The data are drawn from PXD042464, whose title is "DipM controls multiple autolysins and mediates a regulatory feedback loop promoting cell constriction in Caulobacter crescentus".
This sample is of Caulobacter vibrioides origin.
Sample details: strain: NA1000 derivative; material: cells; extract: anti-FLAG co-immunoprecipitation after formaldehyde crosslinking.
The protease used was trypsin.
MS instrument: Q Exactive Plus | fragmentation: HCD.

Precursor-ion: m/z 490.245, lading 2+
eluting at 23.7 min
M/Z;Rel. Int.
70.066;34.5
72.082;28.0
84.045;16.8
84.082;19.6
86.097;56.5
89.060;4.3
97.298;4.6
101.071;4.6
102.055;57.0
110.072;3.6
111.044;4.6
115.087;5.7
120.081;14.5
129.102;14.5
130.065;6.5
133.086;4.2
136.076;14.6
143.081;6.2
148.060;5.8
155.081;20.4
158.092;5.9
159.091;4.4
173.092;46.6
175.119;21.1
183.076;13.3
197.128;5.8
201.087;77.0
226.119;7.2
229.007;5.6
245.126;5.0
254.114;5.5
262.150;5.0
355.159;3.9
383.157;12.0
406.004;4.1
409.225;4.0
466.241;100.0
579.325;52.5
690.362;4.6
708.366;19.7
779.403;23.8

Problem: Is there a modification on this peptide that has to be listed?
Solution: No, there is none to report.

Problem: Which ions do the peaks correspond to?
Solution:
- 84.045: imm(E-H2O)
- 86.097: imm(L/I)
- 102.055: a1
- 115.087: internal AA-CO
- 120.081: imm(F)
- 143.081: internal AA
- 158.092: y1-NH3
- 173.092: a2
- 175.119: y1
- 183.076: b2-H2O
- 201.087: b2
- 245.126: y2-NH3
- 254.114: b3-H2O
- 262.150: y2
- 383.157: b4-H2O
- 466.241: y4
- 579.325: y5
- 690.362: y6-H2O
- 708.366: y6
- 779.403: y7

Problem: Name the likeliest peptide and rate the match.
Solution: EAAEIGFSR
P(correct): 99%
Next best: none

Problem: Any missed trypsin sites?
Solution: No missed sites.

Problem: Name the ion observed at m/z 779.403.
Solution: Ion: y7. m/z: 779.403. Corresponds to the last 7 residues (AEIGFSR), charge 1+.

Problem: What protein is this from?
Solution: Vegetatible incompatibility protein HET-E-1 (CCNA_00326, A0A0H3C517), residues 252 to 260.